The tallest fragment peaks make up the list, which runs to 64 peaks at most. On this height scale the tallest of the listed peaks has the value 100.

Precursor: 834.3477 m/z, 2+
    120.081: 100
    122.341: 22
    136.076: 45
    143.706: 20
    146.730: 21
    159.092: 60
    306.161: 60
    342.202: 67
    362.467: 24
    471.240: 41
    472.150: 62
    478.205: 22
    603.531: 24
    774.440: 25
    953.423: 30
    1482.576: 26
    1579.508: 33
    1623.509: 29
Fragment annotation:
mz,ion
306.161,y2
472.150,b4
478.205,y4
Proposed peptide: [-17.0265]-QNMDLMTELMGDMR (60%); something unlisted (40%)
Measured neutral mass: 1666.681 Da

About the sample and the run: The sample originates from Trypanosoma brucei. Sample conditions: material: cells; time: bloodstream form. Cleavage enzyme: trypsin. Acquisition instrument: Q Exactive. The peak lists were processed by MaxQuant, which moves fragments of known charge to their 1+ m/z.